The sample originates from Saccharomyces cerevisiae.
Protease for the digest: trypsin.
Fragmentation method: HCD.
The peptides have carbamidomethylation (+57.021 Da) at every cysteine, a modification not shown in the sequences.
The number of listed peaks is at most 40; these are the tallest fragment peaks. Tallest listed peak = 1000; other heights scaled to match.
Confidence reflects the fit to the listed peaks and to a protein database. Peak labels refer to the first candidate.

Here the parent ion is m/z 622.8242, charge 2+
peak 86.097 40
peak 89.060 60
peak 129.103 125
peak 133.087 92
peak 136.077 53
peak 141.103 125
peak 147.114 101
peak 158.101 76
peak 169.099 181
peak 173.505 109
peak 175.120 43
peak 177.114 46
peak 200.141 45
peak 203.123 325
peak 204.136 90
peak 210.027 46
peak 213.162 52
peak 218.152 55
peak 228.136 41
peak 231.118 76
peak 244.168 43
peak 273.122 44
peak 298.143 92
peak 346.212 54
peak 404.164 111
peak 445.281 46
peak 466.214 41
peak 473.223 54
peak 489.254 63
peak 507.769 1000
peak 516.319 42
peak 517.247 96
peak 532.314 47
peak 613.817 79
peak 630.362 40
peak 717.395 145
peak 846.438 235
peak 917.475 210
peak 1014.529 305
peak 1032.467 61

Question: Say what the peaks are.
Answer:
147.114,y1 +K
218.152,y2 +A
346.212,y3 +Q
445.281,y4 +V
516.319,y5 +A
630.362,y6 +N
717.395,y7 +S
846.438,y8 +E
917.475,y9 +A
1014.529,y10 +P
507.769,y10²⁺
231.118,b2 +MV
129.103,y1-H2O
200.141,y2-H2O
203.123,a2
613.817,precursor-H2O²⁺
141.103,PA-CO internal
169.099,PA internal
228.136,VQ internal
273.122,SNA internal
298.143,PAE internal

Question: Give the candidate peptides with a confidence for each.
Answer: MVPAESNAVQAK (prob. 99%)

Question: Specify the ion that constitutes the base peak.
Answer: The identity of the m/z 507.769 peak is y10²⁺: the last 10 residues (PAESNAVQAK), charge 2+.

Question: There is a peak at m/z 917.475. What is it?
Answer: At m/z 917.475 the ion is y9, which denotes the last 9 residues (AESNAVQAK), charge 1+.

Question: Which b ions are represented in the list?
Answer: b2.

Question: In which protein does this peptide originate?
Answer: Golgi to ER traffic protein 4 (GET4, Q12125), residues 1 to 12.